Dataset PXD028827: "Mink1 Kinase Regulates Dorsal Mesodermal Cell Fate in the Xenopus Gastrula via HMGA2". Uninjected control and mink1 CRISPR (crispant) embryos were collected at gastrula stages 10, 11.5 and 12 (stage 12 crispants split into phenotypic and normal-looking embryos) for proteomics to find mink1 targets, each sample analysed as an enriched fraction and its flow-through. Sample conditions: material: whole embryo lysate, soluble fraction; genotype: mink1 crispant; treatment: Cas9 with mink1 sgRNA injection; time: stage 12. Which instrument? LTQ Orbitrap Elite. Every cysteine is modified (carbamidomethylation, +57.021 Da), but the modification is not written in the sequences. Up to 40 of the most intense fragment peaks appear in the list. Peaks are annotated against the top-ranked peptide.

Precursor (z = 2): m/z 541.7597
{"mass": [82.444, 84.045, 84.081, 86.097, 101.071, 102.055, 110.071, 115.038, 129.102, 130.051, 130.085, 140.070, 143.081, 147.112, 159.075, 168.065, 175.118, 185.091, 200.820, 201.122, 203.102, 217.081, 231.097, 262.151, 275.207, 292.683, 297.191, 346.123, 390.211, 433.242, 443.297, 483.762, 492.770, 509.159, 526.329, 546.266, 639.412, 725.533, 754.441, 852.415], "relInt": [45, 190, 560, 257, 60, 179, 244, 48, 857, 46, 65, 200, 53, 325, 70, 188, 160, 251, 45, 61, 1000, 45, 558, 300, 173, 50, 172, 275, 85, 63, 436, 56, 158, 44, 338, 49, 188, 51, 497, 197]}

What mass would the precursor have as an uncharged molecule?
Mass (neutral) 1081.505 Da, computed as (m/z − 1.00728) × 2.

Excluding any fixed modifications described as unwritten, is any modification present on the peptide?
Yes. The peptide carries the following: phosphorylation on T5.

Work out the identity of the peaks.
m/z 147.11: y1
m/z 275.21: y2
m/z 443.30: y4
m/z 852.42: y7
m/z 231.10: b2
m/z 346.12: b3
m/z 129.10: y1-H2O
m/z 130.09: y1-NH3
m/z 526.33: y5-H3PO4
m/z 639.41: y6-H3PO4
m/z 754.44: y7-H3PO4
m/z 203.10: a2
m/z 492.77: parent-H3PO4++
m/z 297.19: internal-PAK
m/z 84.05: imm(E-H2O)
m/z 84.08: imm(K-NH3)
m/z 86.10: imm(L/I)
m/z 102.06: imm(E)

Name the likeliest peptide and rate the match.
TEDIT[Phospho]PAKK
Reliability: 99%

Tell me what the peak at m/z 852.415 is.
What appears at m/z 852.415 is y7, namely the last 7 residues (DITPAKK), charge 1+.

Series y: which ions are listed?
y1, y2, y4 and y7.

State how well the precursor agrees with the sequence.
theoretical_mz=541.7601; error=-0.7 ppm.

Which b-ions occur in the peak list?
b2 and b3.